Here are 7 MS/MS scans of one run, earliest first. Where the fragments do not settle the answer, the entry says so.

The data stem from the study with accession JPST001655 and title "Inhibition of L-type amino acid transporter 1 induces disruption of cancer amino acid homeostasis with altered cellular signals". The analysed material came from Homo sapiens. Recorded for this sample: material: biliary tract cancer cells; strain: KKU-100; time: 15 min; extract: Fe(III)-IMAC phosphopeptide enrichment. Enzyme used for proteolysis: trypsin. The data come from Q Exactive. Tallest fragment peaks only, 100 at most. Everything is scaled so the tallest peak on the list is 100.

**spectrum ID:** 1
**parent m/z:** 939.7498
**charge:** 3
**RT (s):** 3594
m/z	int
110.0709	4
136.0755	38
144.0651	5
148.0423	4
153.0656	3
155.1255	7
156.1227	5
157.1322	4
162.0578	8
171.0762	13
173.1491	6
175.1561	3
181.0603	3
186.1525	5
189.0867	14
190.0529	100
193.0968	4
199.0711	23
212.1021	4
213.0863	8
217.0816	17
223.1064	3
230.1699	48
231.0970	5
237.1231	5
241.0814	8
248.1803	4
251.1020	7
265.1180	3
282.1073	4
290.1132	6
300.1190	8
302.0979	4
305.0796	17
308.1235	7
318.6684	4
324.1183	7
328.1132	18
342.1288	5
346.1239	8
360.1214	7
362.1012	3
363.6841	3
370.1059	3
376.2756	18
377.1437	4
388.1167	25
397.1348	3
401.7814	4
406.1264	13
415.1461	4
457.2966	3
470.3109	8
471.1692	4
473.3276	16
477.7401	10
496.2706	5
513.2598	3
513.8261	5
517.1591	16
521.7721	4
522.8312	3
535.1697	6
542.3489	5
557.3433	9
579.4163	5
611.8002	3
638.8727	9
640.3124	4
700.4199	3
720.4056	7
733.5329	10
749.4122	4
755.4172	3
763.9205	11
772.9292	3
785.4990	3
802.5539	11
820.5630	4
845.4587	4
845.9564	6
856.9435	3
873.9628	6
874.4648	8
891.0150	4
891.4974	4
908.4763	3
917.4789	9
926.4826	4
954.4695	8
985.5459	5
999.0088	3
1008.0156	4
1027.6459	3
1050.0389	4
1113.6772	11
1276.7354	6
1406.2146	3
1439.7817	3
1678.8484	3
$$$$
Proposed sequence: (ac)-M(ox)DTESTYSGYSYYSSHS(ph)K(tmt)K(tmt) (high)
Modifications: acetylation on the N-terminus, oxidation on M1, phosphorylation on S17, a TMT 6/10/11-plex tag on K18 and a TMT 6/10/11-plex tag on K19 | Bonds covered: 6 of 18 | Protein match: Vang-like protein 1 (VANGL1, Q8TAA9) | Position in protein: 1-19 | Species: Homo sapiens | Measured neutral mass: 2816.228 Da | Order not fixed by the main ion series: S5-S17
Fragment ions: b1 190.05 | intact tag 230.17 | immonium Y 136.08 | b3-H2O 388.12 | internal DT-H2O 199.07 | internal DTE-H2O 328.11 | y1 376.28 | b2 305.08 | internal DT 217.08 | b4-H2O 517.16 | internal ST 189.09 | b3 406.13 | internal ST-H2O 171.08 | y3-H3PO4 802.55 | y9-H3PO4^2+ 763.92 | y6-H3PO4 1113.68 | y2 733.53 | y12-H3PO4^2+ 917.48 | y6-H3PO4^2+ 557.34 | y7-H3PO4^2+ 638.87 | y4-H3PO4^2+ 470.31 | b2-CH4SO 241.08 | a1 162.06 | internal DTE 346.12 | y11-H3PO4^2+ isotope 874.46 | internal TE-H2O 213.09 | internal YS 251.10 | y8-H3PO4^2+ 720.41 | internal YSG 308.12 | b4 535.17 | y11-H3PO4^2+ 873.96 | internal YSG-H2O 290.11 | y10-H3PO4^2+ isotope 845.96 | y7-H3PO4 1276.74 | internal TY-CO 237.12 | y5-H3PO4^2+ 513.83 | b3-CH4SO 342.13 | internal TE 231.10 | y3-H3PO4^2+ 401.78 | immonium H 110.07 | y10-H3PO4^2+ 845.46 | b4-CH4SO 471.17 | y13-H3PO4^2+ 999.01 | internal YS-CO 223.11 | internal TY 265.12

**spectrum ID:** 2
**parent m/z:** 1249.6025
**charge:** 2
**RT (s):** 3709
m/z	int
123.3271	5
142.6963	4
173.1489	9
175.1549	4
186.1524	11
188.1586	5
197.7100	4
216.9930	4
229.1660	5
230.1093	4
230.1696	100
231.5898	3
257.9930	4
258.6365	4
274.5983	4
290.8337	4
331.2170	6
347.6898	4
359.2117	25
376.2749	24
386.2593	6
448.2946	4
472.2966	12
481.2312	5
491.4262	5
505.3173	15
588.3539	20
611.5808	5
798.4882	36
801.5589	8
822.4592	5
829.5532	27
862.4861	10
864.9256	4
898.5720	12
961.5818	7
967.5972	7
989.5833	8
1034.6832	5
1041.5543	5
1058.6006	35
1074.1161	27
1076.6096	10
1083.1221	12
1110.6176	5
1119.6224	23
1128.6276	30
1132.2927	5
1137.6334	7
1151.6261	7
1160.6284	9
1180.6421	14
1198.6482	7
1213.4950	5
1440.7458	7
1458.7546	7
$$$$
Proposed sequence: (tmt)-EIK(tmt)C(cam)SPS(ph)ES(ph)PLM(ox)EK(tmt) (moderate); (tmt)-EIK(tmt)C(cam)S(ph)PSES(ph)PLM(ox)EK(tmt) (very low); (tmt)-EIK(tmt)C(cam)S(ph)PS(ph)ESPLM(ox)EK(tmt) (very low)
Positional isomers that this scan does not fully resolve.
Protein match: Sodium-dependent phosphate transporter 1 (SLC20A1, Q8WUM9) | Position in protein: 261-274 | Species: Homo sapiens | Measured neutral mass: 2497.190 Da
Fragment ions for the leading candidate: intact tag 230.17 | y5-CH4SO 798.49 | b5-H2O 1058.60 | b3 829.55 | b1 359.21 | y1 376.27 | y3-CH4SO 588.35 | y2 505.32 | b2 472.30 | y5 862.49 | b5 1076.61 | a3 801.56 | b4 989.58 | a4 961.58 | a1 331.22

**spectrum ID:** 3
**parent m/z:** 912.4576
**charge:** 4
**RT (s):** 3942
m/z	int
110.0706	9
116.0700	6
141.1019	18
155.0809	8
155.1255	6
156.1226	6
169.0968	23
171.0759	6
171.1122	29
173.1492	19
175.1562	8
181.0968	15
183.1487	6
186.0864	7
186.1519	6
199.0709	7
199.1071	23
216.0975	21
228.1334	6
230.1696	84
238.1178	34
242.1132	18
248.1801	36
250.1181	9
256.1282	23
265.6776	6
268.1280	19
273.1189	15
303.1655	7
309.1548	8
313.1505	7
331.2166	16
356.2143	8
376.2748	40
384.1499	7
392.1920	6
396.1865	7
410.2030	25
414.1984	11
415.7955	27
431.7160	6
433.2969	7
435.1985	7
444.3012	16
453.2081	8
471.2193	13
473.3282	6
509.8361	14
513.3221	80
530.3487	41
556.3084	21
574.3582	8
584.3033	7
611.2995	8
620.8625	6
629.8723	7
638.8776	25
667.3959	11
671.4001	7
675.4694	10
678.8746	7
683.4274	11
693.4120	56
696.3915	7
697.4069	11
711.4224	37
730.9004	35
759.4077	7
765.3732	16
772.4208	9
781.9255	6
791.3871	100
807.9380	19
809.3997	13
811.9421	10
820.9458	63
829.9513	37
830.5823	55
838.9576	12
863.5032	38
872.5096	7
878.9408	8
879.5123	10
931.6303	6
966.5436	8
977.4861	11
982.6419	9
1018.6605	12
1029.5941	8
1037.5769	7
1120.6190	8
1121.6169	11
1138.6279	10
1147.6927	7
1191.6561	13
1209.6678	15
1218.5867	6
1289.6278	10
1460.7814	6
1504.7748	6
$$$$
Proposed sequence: (tmt)-TLS(ph)PTPASATAPTSQGIPTS(ph)DEESTPK(tmt)K(tmt) (high)
Modifications: a TMT 6/10/11-plex tag on the N-terminus, phosphorylation on S3, phosphorylation on S20, a TMT 6/10/11-plex tag on K27 and a TMT 6/10/11-plex tag on K28 | Bonds covered: 13 of 27 | Protein match: Inner centromere protein (INCENP, Q9NQS7) | Position in protein: 195-222 | Species: Homo sapiens | Measured neutral mass: 3645.801 Da | Order not fixed by the main ion series: P4-T5, P6-A7, S8-I17, P18-S20, P26-K27
Fragment ions: b5-H2O 791.39 | intact tag 230.17 | b3-H3PO4 513.32 | y3 830.58 | y1 376.27 | y11-H3PO4^2+ 829.95 | b5-H3PO4 711.42 | y9-H3PO4^2+ 730.90 | internal PAS-H2O 238.12 | y3^2+ 415.80 | y7^2+ 638.88 | internal PAS 256.13 | b2 444.30 | b1 331.22 | b11-H3PO4 1209.67 | internal SQG 273.12 | y5^2+ 509.84 | internal PTSQG 471.22 | b5 809.40 | y5 1018.66 | b7 977.49 | internal PTSQ 414.20 | b7-H3PO4 879.51 | b10-H3PO4 1138.63 | b11-H2O 1289.63 | y11^2+ 878.94 | b3 611.30 | y6^2+ 574.36 | b8-H3PO4 966.54 | y8^2+ 696.39 | y7-H2O^2+ 629.87 | internal PTSQGI 584.30 | b9-H3PO4 1037.58 | b10-H2O 1218.59 | y4 931.63

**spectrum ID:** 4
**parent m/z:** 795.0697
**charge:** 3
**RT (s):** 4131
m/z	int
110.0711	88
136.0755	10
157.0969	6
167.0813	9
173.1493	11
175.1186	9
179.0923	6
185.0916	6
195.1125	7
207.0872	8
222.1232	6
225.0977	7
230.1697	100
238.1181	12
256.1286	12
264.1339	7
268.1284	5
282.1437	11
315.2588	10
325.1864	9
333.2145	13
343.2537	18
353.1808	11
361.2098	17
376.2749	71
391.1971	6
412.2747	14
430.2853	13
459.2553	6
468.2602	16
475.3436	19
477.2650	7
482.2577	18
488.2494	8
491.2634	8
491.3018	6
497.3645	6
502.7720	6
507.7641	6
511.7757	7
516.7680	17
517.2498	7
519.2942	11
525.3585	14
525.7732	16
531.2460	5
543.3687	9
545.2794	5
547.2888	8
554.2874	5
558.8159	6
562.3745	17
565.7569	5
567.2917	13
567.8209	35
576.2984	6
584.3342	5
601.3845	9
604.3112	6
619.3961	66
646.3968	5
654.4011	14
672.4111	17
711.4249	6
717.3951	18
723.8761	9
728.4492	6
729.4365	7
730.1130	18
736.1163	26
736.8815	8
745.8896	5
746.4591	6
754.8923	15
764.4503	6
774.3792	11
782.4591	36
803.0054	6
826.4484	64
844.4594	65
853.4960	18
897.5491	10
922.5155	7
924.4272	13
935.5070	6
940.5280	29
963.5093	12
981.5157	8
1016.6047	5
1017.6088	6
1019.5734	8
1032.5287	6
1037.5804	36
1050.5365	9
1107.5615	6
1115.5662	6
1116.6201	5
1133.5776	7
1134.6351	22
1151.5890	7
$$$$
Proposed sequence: (tmt)-LSLEGDHS(ph)TPPSAYGSVK(tmt) (high)
Modifications: a TMT 6/10/11-plex tag on the N-terminus, phosphorylation on S8 and a TMT 6/10/11-plex tag on K18 | Bonds covered: 16 of 17 | Measured neutral mass: 2382.187 Da | Order not fixed by the main ion series: S8-T9
Fragment ions: intact tag 230.17 | immonium H 110.07 | y1 376.27 | y4 619.40 | b6 844.46 | b6-H2O 826.45 | y8 1037.58 | y5 782.46 | y9^2+ 567.82 | y7 940.53 | y9 1134.64 | y2 475.34 | b7-H2O^2+ 482.26 | y6 853.50 | b1 343.25 | y3 562.37 | b4 672.41 | b8-H3PO4^2+ 525.77 | b3-H2O 525.36 | b2-H2O 412.27 | b4-H2O 654.40 | b2 430.29 | internal PSA 256.13 | internal PSA-H2O 238.12 | b7-H2O 963.51 | internal PPSA 353.18 | internal PPS 282.14 | y8^2+ 519.29 | immonium Y 136.08 | a1 315.26 | b3 543.37 | y4-H2O 601.38 | b8-H3PO4 1050.54 | internal PS-H2O 167.08 | y8-H2O 1019.57 | b7^2+ 491.26 | b7 981.52 | internal PP 195.11 | y7-H2O 922.52 | b9-H3PO4 1151.59 | internal PPS-H2O 264.13 | b5 729.44 | internal PS 185.09 | b5-H2O 711.42 | y9-H2O^2+ 558.82 | b9-H3PO4^2+ 576.30 | internal PS-CO 157.10 | y5-H2O 764.45 | y9-H2O 1116.62 | b8-H2O^2+ 565.76

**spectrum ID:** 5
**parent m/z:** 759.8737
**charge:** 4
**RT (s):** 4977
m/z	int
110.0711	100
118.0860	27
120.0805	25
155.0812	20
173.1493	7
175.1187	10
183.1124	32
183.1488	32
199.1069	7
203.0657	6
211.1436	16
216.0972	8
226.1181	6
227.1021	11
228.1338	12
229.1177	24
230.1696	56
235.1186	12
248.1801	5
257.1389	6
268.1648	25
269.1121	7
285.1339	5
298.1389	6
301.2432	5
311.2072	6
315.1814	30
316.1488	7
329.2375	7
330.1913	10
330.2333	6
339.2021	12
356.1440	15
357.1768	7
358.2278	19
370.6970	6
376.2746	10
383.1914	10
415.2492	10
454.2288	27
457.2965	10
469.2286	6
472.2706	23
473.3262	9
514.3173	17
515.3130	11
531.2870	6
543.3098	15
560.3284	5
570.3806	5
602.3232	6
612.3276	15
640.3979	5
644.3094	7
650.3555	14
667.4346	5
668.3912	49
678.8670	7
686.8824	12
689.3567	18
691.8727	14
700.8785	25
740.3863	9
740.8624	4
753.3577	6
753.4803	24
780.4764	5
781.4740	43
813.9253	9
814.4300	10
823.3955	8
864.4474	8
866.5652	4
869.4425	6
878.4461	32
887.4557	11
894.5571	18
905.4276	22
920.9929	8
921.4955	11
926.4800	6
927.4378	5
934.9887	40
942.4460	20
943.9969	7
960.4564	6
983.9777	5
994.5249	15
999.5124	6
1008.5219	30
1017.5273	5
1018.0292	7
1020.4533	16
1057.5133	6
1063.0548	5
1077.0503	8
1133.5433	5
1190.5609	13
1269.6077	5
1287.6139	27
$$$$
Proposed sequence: (tmt)-QGGAS(ph)QSDK(tmt)TPEELFHPLGADSQV (high)
Modifications: a TMT 6/10/11-plex tag on the N-terminus, phosphorylation on S5 and a TMT 6/10/11-plex tag on K9 | Bonds covered: 8 of 23 | Protein match: Solute carrier family 2, facilitated glucose transporter member 1 (SLC2A1, P11166) | Position in protein: 469-492 | Species: Homo sapiens | Measured neutral mass: 3035.466 Da | Order not fixed by the main ion series: S5-E13, H16-Q23
Fragment ions: immonium H 110.07 | intact tag 230.17 | b14-H3PO4^2+ 934.99 | b13-H3PO4^2+ 878.45 | b15-H3PO4^2+ 1008.52 | y1 118.09 | internal PLGAD 454.23 | immonium F 120.08 | internal PLG 268.16 | b10-H3PO4^2+ 700.88 | y2-NH3 229.12 | b3 472.27 | b8-H3PO4 942.45 | b1 358.23 | b4 543.31 | b5-H3PO4 612.33 | internal PEE 356.14 | b9-H3PO4^2+ 650.36 | y2-H2O 228.13 | internal PLGA 339.20 | a4 515.31 | b12-H3PO4^2+ isotope 814.43 | b2 415.25 | b6-H3PO4 740.39 | b12-H3PO4^2+ 813.93 | b16-H3PO4^2+ 1077.05 | y3-NH3 316.15 | internal LGAD 357.18 | internal PEELFH 753.36 | internal PEEL 469.23 | b15^2+ 1057.51 | a1 330.23 | b13^2+ 927.44 | b14^2+ 983.98 | b10-H2O^2+ 740.86

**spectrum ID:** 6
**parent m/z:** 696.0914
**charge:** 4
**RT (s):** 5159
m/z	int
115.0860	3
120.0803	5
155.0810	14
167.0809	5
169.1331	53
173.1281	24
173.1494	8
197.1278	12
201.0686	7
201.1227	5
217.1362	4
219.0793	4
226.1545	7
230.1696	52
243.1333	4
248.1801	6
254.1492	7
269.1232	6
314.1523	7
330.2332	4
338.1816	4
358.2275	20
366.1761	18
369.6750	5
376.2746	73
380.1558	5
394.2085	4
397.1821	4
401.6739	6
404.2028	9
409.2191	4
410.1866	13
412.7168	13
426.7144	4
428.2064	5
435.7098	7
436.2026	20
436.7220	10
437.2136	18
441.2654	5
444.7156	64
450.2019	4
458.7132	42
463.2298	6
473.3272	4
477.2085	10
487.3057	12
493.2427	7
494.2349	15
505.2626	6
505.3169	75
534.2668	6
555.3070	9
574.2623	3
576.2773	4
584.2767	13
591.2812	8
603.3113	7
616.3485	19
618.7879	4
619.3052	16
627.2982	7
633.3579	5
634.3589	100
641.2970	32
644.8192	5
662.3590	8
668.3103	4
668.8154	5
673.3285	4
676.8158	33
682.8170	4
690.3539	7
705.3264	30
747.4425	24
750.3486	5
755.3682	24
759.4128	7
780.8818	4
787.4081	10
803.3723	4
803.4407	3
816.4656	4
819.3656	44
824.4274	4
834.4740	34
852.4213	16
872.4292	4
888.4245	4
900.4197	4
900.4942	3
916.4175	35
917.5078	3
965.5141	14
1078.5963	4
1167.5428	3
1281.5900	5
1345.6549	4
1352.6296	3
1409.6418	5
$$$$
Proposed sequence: (tmt)-QM(ox)NMS(ph)PPPGNAGPVIMSIEEK(tmt) (very high)
Modifications: a TMT 6/10/11-plex tag on the N-terminus, oxidation on M2, phosphorylation on S5 and a TMT 6/10/11-plex tag on K21 | Bonds covered: 11 of 20 | Measured neutral mass: 2780.336 Da | Order not fixed by the main ion series: S5-V14
Fragment ions: y3 634.36 | y2 505.32 | y1 376.27 | intact tag 230.17 | b5-H3PO4 819.37 | b6-H3PO4 916.42 | y5 834.47 | y4 747.44 | b1 358.23 | y3-H2O 616.35 | internal PPGN 366.18 | internal PPGNA 437.21 | b3 619.31 | internal PPGNAG 494.23 | y6 965.51 | y2-H2O 487.31 | b3-CH4SO 555.31 | internal GPV 254.15 | internal PGN 269.12 | b2 505.26 | internal PPPGN 463.23 | internal PPPGNA 534.27 | b12-H3PO4 1409.64 | b4 750.35 | b10-H3PO4 1281.59 | b2-CH4SO 441.27 | y5-H2O 816.47 | y7 1078.60 | internal PGNAG 397.18 | a1 330.23 | b11-H3PO4 1352.63 | b9-H3PO4 1167.54

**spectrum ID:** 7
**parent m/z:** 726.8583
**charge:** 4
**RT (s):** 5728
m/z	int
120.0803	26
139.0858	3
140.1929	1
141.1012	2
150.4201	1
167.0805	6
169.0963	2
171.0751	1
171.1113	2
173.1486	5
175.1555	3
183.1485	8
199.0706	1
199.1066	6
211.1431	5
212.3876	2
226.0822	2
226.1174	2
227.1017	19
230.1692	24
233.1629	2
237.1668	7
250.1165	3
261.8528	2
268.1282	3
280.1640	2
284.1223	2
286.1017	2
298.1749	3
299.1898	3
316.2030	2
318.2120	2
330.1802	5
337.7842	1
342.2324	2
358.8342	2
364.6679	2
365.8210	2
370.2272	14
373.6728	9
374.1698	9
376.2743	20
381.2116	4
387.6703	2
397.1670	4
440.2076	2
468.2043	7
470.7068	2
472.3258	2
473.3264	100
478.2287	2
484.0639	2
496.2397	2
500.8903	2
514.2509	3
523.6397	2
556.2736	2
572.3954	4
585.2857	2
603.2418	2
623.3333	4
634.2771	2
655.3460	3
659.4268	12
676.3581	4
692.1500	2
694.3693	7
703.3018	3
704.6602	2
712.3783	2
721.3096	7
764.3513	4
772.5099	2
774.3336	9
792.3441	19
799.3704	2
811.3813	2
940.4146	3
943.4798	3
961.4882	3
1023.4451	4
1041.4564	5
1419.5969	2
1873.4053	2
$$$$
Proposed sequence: (tmt)-S(ph)APSSAPST(ph)PLSTDAPEFLSVPK(tmt) (very low); (tmt)-S(ph)APS(ph)SAPSTPLSTDAPEFLSVPK(tmt) (very low); (tmt)-S(ph)APSSAPS(ph)TPLSTDAPEFLSVPK(tmt) (very low); (tmt)-S(ph)APSS(ph)APSTPLSTDAPEFLSVPK(tmt) (very low)
Positional isomers that this scan does not fully resolve.
Measured neutral mass: 2903.404 Da
Fragment ions for the leading candidate: y2 473.33 | immonium F 120.08 | intact tag 230.17 | y1 376.27 | internal PE 227.10 | b6-H2O 792.34 | b2-H3PO4 370.23 | y4 659.43 | internal PEF 374.17 | internal PL-CO 183.15 | y2^2+ 237.17 | b5-H2O 721.31 | b2 468.20 | internal PE-CO 199.11 | internal PL 211.14 | b1 397.17 | y3 572.40 | internal PLS 298.17 | internal PLSTD 514.25 | internal AP 169.10 | y5 772.51 | internal PLS-H2O 280.16 | internal PLSTDA 585.29 | b6-H3PO4 712.38 | b4-H2O 634.28 | internal AP-CO 141.10 | internal DAP 284.12 | a2 440.21